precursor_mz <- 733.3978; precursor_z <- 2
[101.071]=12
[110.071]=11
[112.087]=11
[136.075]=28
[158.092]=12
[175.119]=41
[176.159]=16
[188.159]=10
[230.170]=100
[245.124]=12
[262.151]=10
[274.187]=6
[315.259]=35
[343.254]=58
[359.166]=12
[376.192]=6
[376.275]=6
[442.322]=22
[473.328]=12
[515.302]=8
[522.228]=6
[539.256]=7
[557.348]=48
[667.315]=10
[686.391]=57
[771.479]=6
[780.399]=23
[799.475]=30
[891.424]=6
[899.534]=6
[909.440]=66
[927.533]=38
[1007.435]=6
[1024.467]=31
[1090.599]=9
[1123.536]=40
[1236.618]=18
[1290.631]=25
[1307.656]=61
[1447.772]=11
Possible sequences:
- (tmt)-LVDEIQYNSR: 0.99
PTMs: a TMT 6/10/11-plex tag on the N-terminus | Formula: C61[13C]4H105N16[15N]O21 | Explained intensity: 80% | Bonds covered: 9 of 9 | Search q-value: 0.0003 | Measured neutral mass: 1464.781 Da
Peak labels:
* 230.170 = whole tag
* 909.440 = y7
* 343.254 = b1
* 686.391 = b4
* 557.348 = b3
* 175.119 = y1
* 1123.536 = y9
* 927.533 = b6
* 315.259 = a1
* 1024.467 = y8
* 799.475 = b5
* 136.075 = imm Y
* 780.399 = y6
* 442.322 = b2
* 101.071 = imm Q
* 158.092 = y1-17
* 359.166 = y3-17
* 245.124 = y2-17
* 112.087 = imm R-17
* 262.151 = y2
* 667.315 = y5
* 1090.599 = b7
* 539.256 = y4
* 899.534 = a6
* 771.479 = a5
* 522.228 = y4-17
* 1007.435 = y8-17
* 376.192 = y3
* 891.424 = y7-18

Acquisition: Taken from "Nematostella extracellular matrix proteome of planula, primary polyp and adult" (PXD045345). The analysed material came from Nematostella vectensis. The sample: material: decellularized mesoglea (extracellular matrix). The digesting enzyme was trypsin. The experiment used Q Exactive as its mass spectrometer.